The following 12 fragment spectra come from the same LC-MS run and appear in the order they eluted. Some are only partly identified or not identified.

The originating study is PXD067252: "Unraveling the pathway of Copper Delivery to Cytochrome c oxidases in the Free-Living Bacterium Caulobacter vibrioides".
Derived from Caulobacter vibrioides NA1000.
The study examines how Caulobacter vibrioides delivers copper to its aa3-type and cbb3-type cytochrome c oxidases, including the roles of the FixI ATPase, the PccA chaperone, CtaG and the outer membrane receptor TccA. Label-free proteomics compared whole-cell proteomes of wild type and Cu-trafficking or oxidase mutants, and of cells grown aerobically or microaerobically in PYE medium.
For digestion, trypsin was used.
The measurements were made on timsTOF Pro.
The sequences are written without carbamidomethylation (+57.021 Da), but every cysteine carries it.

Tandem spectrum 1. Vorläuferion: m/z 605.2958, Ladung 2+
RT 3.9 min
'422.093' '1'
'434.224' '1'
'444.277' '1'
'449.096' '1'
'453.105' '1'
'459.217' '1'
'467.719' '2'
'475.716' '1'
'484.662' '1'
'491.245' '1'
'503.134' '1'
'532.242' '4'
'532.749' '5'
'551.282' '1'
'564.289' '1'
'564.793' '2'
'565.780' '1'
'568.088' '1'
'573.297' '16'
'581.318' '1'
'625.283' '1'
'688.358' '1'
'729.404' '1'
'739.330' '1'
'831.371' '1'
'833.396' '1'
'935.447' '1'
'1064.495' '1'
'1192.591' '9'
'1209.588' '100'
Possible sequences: {"KRGENTM[Oxidation]TEK": "90%"}
Modifications: oxidation on M7
Peak labels: 625.283: y5; 739.330: y6 +N; 833.396: b7; 467.719: b8²⁺ +T; 532.242: b9²⁺ +E; 459.217: b8-NH3²⁺; 573.297: p-CH4SO²⁺; 1209.588: p

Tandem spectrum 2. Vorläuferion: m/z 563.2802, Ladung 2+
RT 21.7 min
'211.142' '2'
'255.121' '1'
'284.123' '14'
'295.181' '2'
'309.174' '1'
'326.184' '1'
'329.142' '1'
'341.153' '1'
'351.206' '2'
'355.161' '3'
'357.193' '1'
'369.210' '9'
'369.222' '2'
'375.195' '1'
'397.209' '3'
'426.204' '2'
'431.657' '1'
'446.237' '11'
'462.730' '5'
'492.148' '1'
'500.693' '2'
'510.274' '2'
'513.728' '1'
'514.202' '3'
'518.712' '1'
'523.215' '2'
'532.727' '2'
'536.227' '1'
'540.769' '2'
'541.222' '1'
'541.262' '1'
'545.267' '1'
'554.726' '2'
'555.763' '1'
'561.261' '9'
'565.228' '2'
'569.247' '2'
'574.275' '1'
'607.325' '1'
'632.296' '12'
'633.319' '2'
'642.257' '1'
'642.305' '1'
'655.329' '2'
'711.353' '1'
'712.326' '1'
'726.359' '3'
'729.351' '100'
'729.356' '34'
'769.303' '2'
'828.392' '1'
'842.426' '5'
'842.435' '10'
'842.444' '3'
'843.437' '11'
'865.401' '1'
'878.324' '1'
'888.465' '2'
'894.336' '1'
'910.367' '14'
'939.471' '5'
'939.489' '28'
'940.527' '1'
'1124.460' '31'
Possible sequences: {"GEPLPADAAER": "99%"}
Modifications: none
Peak labels: 375.195: y3 +AER; 446.237: y4 +A; 561.261: y5 +D; 632.296: y6 +A; 729.351: y7 +P; 842.435: y8 +L; 939.489: y9 +P; 284.123: b3 +GEP; 397.209: b4 +L; 357.193: y3-H2O; 712.326: y7-NH3; 369.210: a4; 211.142: internal-PL; 329.142: internal-ADAA; 355.161: internal-PADA

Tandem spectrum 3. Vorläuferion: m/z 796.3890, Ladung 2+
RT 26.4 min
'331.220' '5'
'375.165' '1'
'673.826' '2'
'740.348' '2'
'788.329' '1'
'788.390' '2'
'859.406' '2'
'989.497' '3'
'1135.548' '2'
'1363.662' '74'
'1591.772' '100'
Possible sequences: {"IDPNYLATEEDRR": "90%"}
Modifications: none
Peak labels: 331.220: y2 +RR; 989.497: y8; 1363.662: y11 +PNY; 859.406: y7-NH3; 1135.548: y9-NH3; 673.826: y11-NH3²⁺; 1591.772: p; 375.165: internal-PNY

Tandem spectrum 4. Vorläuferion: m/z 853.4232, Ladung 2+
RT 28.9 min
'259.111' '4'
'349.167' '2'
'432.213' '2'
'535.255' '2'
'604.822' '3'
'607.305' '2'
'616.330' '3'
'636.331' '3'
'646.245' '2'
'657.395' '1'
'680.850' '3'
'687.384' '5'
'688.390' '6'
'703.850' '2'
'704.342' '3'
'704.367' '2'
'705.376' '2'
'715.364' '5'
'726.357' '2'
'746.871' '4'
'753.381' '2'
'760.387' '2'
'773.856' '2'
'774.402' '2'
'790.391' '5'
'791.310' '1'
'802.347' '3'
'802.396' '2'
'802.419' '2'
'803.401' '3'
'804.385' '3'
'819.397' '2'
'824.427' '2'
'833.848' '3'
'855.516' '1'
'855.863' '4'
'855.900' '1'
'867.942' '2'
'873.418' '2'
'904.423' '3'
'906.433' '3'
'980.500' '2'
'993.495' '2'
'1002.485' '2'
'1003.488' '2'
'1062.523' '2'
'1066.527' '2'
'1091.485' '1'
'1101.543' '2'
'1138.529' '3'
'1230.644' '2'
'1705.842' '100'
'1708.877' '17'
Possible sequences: {"FEAEKVEADAALGEAR": "90%"}
Modifications: none
Peak labels: 432.213: y4; 616.330: y6 +AL; 687.384: y7 +A; 802.396: y8 +D; 1002.485: y10 +EA; 1101.543: y11 +V; 715.364: y14²⁺ +AEK; 704.367: b6; 904.423: b8 +EA; 259.111: b2-H2O; 1003.488: y10+i

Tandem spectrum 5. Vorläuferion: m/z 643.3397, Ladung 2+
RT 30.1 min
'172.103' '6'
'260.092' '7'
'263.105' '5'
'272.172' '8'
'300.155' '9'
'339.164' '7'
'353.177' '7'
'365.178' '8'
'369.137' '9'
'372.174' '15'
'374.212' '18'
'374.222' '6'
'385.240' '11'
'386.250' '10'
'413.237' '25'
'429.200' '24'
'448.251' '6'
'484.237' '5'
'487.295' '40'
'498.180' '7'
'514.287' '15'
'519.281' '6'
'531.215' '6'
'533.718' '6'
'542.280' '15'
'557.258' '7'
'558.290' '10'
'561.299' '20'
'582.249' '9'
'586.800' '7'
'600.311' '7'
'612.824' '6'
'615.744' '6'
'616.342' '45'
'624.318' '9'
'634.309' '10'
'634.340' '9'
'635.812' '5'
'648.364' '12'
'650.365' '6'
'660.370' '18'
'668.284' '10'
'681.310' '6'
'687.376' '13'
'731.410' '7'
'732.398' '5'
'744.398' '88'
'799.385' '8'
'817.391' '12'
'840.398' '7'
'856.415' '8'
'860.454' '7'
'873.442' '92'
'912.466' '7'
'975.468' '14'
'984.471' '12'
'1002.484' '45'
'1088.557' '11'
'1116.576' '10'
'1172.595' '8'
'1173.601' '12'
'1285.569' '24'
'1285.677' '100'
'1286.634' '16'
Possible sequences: {"LGLEEGAEIQAR": "99%"}
Modifications: none
Peak labels: 374.212: y3 +QAR; 487.295: y4 +I; 616.342: y5 +E; 687.376: y6 +A; 744.398: y7 +G; 873.442: y8 +E; 1002.484: y9 +E; 558.290: y10²⁺ +L; 1172.595: y11 +G; 586.800: y11²⁺; 413.237: b4; 542.280: b5 +E; 799.385: b8 +GAE; 912.466: b9 +I; 856.415: y8-NH3; 984.471: y9-H2O; 514.287: a5; 634.340: p-H2O²⁺; 1285.677: p; 300.155: internal-GLE; 372.174: internal-LEE; 429.200: internal-GLEE

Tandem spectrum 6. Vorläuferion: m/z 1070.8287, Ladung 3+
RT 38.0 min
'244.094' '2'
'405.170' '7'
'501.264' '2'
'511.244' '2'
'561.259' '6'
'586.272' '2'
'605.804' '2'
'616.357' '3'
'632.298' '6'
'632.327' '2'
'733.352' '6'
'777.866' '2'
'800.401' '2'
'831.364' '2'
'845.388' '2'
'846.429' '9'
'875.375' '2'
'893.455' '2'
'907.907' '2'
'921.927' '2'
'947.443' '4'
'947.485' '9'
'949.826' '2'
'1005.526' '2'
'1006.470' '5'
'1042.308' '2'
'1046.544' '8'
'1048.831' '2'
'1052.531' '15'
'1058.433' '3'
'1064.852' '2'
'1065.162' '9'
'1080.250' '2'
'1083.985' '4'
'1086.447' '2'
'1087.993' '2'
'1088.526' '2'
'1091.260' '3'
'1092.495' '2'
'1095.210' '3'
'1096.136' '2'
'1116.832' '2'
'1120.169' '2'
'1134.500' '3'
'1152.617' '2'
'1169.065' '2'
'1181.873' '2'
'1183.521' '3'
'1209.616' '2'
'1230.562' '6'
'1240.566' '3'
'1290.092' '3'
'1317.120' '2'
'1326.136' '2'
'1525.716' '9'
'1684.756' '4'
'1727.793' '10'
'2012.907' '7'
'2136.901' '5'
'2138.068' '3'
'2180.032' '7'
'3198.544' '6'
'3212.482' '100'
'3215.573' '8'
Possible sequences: {"VTAADAWCRPAPTGAMAGGCYVTLTAGVDDR": "90%"}
Modifications: only the fixed ones
Peak labels: 405.170: y3 +DDR; 561.259: y5 +GV; 632.298: y6 +A; 733.352: y7 +T; 846.429: y8 +L; 947.485: y9 +T; 1046.544: y10 +V; 1209.616: y11 +Y; 777.866: y15²⁺; 1006.470: y20²⁺; 2180.032: y22 +PA; 875.375: b8; 1525.716: b15; 1727.793: b17 +MA; 1290.092: b25²⁺; 511.244: b6-H2O; 1230.562: b24-H2O²⁺; 1317.120: b26-NH3²⁺; 1065.162: p-NH3³⁺

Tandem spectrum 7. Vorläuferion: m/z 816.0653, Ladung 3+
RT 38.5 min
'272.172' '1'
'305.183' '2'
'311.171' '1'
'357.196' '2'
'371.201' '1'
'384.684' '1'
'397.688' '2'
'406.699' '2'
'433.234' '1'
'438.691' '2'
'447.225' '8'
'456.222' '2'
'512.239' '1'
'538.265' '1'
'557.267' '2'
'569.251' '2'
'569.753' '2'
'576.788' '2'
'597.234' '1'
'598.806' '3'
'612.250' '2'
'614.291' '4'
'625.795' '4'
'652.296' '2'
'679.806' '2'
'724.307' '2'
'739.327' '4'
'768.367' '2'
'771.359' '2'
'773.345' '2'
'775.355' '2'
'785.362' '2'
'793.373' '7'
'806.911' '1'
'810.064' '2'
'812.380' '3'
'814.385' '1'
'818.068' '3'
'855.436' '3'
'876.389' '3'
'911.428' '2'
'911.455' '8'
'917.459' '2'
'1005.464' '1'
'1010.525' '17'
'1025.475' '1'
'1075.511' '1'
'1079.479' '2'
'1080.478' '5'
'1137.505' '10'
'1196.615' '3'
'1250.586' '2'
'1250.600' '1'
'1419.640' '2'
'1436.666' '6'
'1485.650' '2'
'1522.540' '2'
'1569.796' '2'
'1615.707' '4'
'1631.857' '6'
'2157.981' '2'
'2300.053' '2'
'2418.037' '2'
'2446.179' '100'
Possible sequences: {"RVDGEGPTVVWLGGFHSDMTGTK": "99%"}
Modifications: none
Peak labels: 305.183: y3 +GTK; 652.296: y6 +DMT; 739.327: y7 +S; 876.389: y8 +H; 438.691: y8²⁺; 512.239: y9²⁺ +F; 1080.478: y10 +G; 1137.505: y11 +G; 569.251: y11²⁺; 1250.586: y12 +L; 625.795: y12²⁺; 1436.666: y13 +W; 768.367: y14²⁺ +V; 371.201: b3 +RVD; 557.267: b5 +GE; 614.291: b6 +G; 812.380: b8 +PT; 406.699: b8²⁺; 911.455: b9 +V; 1010.525: b10 +V; 1196.615: b11 +W; 598.806: b11²⁺; 2300.053: b22; 1005.464: y9-H2O; 1419.640: y13-NH3; 397.688: b8-H2O²⁺; 447.225: b9-H2O²⁺; 810.064: p-H2O³⁺; 2446.179: p; 569.753: y11²⁺+i

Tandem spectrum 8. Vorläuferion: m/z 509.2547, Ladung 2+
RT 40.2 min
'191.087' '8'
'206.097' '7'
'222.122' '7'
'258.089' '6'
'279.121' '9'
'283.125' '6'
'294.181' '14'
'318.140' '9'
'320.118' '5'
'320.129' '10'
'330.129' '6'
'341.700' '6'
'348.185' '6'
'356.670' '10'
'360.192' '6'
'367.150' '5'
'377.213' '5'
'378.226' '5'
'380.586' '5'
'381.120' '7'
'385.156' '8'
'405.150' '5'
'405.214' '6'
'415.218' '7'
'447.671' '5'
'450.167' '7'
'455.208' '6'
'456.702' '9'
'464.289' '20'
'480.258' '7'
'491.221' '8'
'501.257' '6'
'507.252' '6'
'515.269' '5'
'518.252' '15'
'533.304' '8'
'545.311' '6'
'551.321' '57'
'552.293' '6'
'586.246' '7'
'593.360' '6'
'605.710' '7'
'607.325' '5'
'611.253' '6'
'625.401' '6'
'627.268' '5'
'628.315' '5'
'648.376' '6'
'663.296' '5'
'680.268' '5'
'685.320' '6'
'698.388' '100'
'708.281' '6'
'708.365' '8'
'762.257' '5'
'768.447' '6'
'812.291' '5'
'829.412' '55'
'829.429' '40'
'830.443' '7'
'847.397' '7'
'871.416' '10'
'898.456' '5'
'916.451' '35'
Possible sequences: {"TSMFSGLFK": "99%"}
Modifications: none
Peak labels: 294.181: y2 +FK; 464.289: y4 +GL; 551.321: y5 +S; 698.388: y6 +F; 829.429: y7 +M; 415.218: y7²⁺; 916.451: y8 +S; 320.129: b3 +TSM; 611.253: b6 +FSG; 871.416: b8 +LF; 533.304: y5-H2O; 898.456: y8-H2O; 405.214: internal-FSGL

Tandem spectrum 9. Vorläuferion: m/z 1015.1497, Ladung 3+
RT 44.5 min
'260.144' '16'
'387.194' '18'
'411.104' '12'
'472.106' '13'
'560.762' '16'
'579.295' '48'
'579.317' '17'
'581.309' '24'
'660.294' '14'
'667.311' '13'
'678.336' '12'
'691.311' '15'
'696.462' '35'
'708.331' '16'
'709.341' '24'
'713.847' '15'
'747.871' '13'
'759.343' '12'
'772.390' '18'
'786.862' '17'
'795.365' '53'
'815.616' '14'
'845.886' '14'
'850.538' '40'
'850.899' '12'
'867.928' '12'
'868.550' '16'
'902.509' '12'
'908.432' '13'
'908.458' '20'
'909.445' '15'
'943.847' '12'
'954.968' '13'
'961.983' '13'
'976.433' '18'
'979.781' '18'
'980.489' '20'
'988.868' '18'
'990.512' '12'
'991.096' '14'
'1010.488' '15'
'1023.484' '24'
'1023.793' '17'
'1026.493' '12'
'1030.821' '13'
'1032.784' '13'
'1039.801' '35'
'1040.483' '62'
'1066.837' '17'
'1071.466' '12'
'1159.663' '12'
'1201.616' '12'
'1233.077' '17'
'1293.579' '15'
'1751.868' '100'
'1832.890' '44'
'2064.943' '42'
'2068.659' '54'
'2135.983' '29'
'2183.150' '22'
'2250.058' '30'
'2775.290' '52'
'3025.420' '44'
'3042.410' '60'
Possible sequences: {"LAYHCDYVGGGVPAGTAFDLALSEPGFMK": "90%"}
Modifications: only the fixed ones
Peak labels: 579.295: y5; 708.331: y6 +E; 795.365: y7 +S; 908.458: y8 +L; 1751.868: y17; 759.343: b15²⁺; 976.433: b19²⁺; 2064.943: b20 +L; 2135.983: b21 +A; 1233.077: b24²⁺ +LSE; 260.144: y2-H2O; 691.311: y6-NH3; 867.928: y17-NH3²⁺

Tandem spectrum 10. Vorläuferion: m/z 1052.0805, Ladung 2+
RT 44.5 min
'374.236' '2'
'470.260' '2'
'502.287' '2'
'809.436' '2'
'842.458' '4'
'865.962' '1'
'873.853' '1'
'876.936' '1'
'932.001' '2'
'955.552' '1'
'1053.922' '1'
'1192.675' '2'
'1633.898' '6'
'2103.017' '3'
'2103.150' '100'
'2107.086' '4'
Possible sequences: {"IQIDPMITHVLPLEEINK": "60%"}
Peak labels: 374.236: y3 +INK; 842.458: y7; 955.552: y8 +L; 1633.898: y14; 470.260: b4; 865.962: y15-H2O²⁺; 2103.150: p

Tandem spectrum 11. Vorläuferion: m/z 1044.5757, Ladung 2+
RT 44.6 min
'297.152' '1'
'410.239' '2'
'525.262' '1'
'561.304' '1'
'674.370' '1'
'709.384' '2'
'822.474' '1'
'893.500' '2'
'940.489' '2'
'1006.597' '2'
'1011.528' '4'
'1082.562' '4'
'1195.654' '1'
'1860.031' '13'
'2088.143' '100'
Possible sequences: {"VEPGAALALALAAHELGTNAAK": "90%"}
Modifications: none
Peak labels: 561.304: y6; 674.370: y7 +L; 940.489: y9 +HE; 1011.528: y10 +A; 1082.562: y11 +A; 1195.654: y12 +L; 1860.031: y20; 525.262: b6; 709.384: b8 +LA; 822.474: b9 +L; 893.500: b10 +A; 1006.597: b11 +L; 2088.143: p; 410.239: internal-PGAAL

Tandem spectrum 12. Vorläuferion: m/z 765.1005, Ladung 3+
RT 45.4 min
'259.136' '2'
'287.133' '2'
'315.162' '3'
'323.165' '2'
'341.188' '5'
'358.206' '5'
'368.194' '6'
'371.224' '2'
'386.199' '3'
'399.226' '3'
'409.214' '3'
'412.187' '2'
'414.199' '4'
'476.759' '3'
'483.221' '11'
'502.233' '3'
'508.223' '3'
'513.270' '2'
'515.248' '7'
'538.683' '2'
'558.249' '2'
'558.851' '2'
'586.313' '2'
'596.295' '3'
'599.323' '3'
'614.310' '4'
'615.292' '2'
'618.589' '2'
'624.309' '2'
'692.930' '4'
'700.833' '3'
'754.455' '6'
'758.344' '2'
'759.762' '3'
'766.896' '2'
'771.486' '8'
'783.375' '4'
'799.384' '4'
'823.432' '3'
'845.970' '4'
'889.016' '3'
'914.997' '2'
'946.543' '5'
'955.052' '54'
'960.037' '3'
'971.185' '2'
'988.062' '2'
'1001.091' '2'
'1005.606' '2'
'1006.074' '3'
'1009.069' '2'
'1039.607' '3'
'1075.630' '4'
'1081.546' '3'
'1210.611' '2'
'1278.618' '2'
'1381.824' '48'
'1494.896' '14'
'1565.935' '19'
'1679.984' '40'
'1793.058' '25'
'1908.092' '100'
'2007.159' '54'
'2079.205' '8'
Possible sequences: {"GSAAVDLNAIPTIALDRVEVLR": "90%"}
Modifications: none
Peak labels: 771.486: y6; 1381.824: y12; 1494.896: y13 +I; 1565.935: y14 +A; 1679.984: y15 +N; 1793.058: y16 +L; 1908.092: y17 +D; 2007.159: y18 +V; 1039.607: y19²⁺ +A; 287.133: b4; 386.199: b5 +V; 614.310: b7 +DL; 799.384: b9 +NA; 754.455: y6-NH3; 368.194: b5-H2O; 483.221: b6-H2O; 596.295: b7-H2O; 358.206: a5; 399.226: internal-AVDL; 414.199: internal-DLNA